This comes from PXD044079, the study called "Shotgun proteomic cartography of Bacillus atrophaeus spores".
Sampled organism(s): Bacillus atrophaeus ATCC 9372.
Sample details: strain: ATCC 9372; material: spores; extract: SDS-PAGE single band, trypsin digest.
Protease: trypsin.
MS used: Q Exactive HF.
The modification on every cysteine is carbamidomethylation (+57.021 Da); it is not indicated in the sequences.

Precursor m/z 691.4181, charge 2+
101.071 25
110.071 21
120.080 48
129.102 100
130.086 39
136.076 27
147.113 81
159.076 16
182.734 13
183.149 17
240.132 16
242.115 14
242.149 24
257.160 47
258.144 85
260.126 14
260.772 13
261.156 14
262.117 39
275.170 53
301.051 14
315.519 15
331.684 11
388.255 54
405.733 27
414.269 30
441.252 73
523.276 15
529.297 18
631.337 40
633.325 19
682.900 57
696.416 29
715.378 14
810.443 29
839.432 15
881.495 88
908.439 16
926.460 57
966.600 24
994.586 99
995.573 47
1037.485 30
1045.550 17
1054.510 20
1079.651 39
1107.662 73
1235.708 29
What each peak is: 147.113 y1, 275.170 y2, 388.255 y3, 696.416 b6, 405.733 b7++, 881.495 b8, 441.252 b8++, 994.586 b9, 1107.662 b10, 1235.708 b11, 129.102 y1-H2O, 130.086 y1-NH3, 257.160 y2-H2O, 258.144 y2-NH3, 682.900 parent-NH3++, 242.149 internal QL, 101.071 imm Q
Peptide candidates:
1) RINQLANALLQK (99%)
Modified residues: none | Formula: C60H108N20O17 | Explained intensity: 58% | Source protein: Acyl-CoA ligase (BATR1942_20805, A0ABM5M4F2) | Location: 36-47 | Taxon: Bacillus atrophaeus | Measured neutral mass: 1380.822 Da | Order not fixed by the main ion series: R1-A6